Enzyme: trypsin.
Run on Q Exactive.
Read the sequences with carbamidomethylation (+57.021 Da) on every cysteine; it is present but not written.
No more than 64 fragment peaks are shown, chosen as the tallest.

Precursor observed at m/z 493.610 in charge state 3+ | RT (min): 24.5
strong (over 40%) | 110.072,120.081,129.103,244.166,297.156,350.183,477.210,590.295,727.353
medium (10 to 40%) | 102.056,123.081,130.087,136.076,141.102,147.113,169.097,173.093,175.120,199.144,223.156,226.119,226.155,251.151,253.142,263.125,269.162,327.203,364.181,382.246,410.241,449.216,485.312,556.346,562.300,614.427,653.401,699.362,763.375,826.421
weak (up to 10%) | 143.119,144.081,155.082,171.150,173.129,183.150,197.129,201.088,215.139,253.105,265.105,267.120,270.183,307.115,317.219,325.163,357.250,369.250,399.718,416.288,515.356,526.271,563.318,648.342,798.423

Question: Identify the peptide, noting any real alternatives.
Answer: (pyro)-QDLHIHVPAGAIPK
Est. probability: 0.99

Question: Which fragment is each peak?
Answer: 110.072 = imm H, 129.103 = y1-H2O, 130.087 = y1-NH3, 147.113 = y1, 226.119 = internal-PAG, 226.155 = y2-H2O, 244.166 = y2, 297.156 = internal-PAGA, 327.203 = y7++, 357.250 = y3, 364.181 = b6++, 410.241 = internal-PAGAI, 449.216 = a4, 477.210 = b4, 485.312 = y5, 526.271 = b10++, 556.346 = y6, 562.300 = a5, 590.295 = b5, 653.401 = y7, 699.362 = a6, 727.353 = b6, 798.423 = a7, 826.421 = b7

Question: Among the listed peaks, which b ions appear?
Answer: b4, b5, b6, b7 and b10.

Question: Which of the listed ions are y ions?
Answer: y1, y2, y3, y5, y6 and y7.

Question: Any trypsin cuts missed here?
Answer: No missed cleavages.